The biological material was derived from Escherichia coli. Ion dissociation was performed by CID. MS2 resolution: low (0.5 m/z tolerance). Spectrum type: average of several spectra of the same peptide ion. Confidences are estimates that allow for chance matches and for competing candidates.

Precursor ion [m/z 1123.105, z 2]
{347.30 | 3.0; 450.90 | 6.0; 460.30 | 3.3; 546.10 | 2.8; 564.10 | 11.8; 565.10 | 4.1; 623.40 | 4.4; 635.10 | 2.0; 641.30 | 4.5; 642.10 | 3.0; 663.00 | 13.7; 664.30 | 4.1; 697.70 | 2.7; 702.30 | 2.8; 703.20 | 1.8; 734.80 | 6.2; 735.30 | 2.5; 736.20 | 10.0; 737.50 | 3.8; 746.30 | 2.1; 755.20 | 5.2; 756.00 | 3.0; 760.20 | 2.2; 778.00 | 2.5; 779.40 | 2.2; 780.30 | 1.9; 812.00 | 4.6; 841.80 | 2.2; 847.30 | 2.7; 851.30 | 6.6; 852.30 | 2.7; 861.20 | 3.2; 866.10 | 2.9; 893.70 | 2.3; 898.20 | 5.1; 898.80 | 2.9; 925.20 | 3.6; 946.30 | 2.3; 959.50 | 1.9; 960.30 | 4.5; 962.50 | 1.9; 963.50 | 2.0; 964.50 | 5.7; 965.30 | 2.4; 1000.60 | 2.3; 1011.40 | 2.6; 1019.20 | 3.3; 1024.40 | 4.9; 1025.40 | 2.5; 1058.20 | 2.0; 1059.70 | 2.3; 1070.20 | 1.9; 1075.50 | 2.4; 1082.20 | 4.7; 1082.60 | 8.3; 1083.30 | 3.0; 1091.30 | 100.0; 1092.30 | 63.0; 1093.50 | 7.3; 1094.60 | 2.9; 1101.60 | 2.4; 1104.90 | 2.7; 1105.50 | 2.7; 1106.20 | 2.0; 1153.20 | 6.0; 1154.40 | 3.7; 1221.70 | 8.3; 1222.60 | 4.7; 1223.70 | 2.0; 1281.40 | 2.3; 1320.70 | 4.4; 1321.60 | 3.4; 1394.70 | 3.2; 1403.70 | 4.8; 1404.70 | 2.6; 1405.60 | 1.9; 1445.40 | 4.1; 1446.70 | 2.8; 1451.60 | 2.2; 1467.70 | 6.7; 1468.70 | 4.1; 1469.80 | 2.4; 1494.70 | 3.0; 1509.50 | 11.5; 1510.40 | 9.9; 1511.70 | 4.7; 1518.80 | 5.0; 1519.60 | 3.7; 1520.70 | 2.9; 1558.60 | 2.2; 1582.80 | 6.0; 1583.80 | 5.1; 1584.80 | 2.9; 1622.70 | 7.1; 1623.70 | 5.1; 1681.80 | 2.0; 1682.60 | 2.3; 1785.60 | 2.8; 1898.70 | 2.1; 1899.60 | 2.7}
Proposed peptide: Q(pyro)PLELVDM(ox)VEKLDLYITVK - 99%
Modifications: cyclisation to pyroglutamate on Q1 and oxidation on M8
Calculated mass: 2244.1963 Da
Bond coverage: 12 of 18
Protein: Small ribosomal subunit protein uS9 (rpsI, P0A7X3)
Location: 50-68
Taxon: Escherichia coli
Peak identities:
ion	m/z
b4	450.90
y4	460.30
b5-H2O	546.10
b5	564.10
b5 isotope	565.10
a6	635.10
b6	663.00
y6	736.20
b7-H2O	760.20
y7	851.30
y7 isotope	852.30
b8	925.20
y8-H2O	946.30
y8	964.50
b9	1024.40
b9 isotope	1025.40
y9-NH3	1075.50
y10	1221.70
y10 isotope	1222.60
b11	1281.40
y11	1320.70
y11 isotope	1321.60
b12	1394.70
y12	1467.70
y12 isotope	1468.70
b13	1509.50
b13 isotope	1510.40
y13	1582.80
y13 isotope	1583.80
b14	1622.70
b14 isotope	1623.70
y14	1681.80
b15	1785.60
b16	1898.70
b16 isotope	1899.60